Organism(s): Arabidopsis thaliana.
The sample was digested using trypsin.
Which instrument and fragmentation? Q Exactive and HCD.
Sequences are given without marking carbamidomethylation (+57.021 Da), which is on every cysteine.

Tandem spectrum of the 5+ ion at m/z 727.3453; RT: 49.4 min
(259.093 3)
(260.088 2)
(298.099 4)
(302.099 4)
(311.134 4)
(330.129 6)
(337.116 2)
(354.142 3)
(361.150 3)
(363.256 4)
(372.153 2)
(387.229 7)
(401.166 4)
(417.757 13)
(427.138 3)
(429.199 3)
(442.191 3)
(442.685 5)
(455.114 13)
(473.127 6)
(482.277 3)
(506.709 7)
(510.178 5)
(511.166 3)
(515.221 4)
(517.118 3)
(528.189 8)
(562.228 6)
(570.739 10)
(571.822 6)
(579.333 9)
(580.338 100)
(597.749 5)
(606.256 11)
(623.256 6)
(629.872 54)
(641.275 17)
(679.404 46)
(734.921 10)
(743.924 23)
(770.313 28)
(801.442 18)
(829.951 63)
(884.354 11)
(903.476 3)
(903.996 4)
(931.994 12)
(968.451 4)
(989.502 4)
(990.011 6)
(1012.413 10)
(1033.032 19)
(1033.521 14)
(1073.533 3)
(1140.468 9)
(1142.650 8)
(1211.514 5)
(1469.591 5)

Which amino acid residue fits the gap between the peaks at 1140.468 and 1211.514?
That is a gap of 71.046, so it matches alanine (A) (residue mass 71.037).

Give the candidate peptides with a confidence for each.
HCETLENQQAEEVSDGFGDEVVPVEVRPGHIR (confident)

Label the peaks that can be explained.
259.093	EE internal
260.088	SDG internal
298.099	b2
302.099	GDE internal
330.129	AEE internal
354.142	ENQ-18 internal
372.153	ENQ internal
387.229	y10^3
401.166	GDEV internal
417.757	y7^2
427.138	b3
429.199	AEEV internal
442.685	b7^2
482.277	y4
506.709	b8^2
510.178	b4-18
528.189	b4
562.228	b9-17^2
570.739	b9^2
571.822	y10-17^2
579.333	y5
580.338	y10^2
597.749	b10-17^2
606.256	b10^2
623.256	b5-18
629.872	y11^2
641.275	b5
679.404	y12^2
734.921	y13-18^2
743.924	y13^2
770.313	b6
801.442	y14^2
829.951	y15^2
884.354	b7
903.476	y16^2
931.994	y17^2
989.502	y18^2
990.011	y18^2 M+1
1012.413	b8
1033.032	y19^2
1140.468	b9
1142.650	y10-17
1211.514	b10
1469.591	b12

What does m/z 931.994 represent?
For m/z 931.994, the assignment is y17^2: the last 17 residues (GFGDEVVPVEVRPGHIR), charge 2+.